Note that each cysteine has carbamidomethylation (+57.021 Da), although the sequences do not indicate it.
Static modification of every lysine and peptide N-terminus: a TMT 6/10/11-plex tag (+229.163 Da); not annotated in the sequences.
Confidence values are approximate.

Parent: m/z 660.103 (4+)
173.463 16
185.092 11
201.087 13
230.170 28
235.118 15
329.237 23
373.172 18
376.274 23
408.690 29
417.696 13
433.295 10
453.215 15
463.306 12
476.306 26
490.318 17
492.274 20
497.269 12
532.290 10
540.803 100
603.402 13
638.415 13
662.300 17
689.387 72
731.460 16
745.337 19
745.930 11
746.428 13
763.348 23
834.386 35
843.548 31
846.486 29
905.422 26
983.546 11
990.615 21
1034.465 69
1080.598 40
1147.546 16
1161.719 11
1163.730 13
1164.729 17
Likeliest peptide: GDMETAAELLPSIPHDQLNK, probability 0.99
Mods: only the fixed ones; Chemical formula: C109[13C]8H191N27[15N]2O37S; Calculated mass: 2636.3885 Da; Bonds covered: 14 of 19; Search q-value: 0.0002; Taxon: Chaetomium thermophilum; Observed mass: 2636.383 Da
Explained peaks:
376.27 y1
490.32 y2
603.40 y3
731.46 y4
846.49 y5
983.55 y6
492.27 y6++
1080.60 y7
540.80 y7++
689.39 y10++
745.93 y11++
662.30 b4
763.35 b5
834.39 b6
905.42 b7
1034.47 b8
1147.55 b9
532.29 y7-NH3++
745.34 b5-H2O
185.09 internal-PS
201.09 internal-AE
235.12 internal-PH
373.17 internal-ETAA
230.17 whole tag
746.43 y11++ isotope

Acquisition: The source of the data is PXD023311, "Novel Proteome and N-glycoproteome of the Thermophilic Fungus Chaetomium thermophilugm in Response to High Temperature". Species: Thermochaetoides thermophila. Experimental condition: strain: CGMCC 3.17990; material: mycelium; medium: CCM medium; time: 3 days growth; temperature: 30, 50 and 55 °C mixed in one TMT set; fraction: 15. Proteins were subjected to digestion with trypsin. How were the spectra acquired? On Q Exactive Plus, using HCD.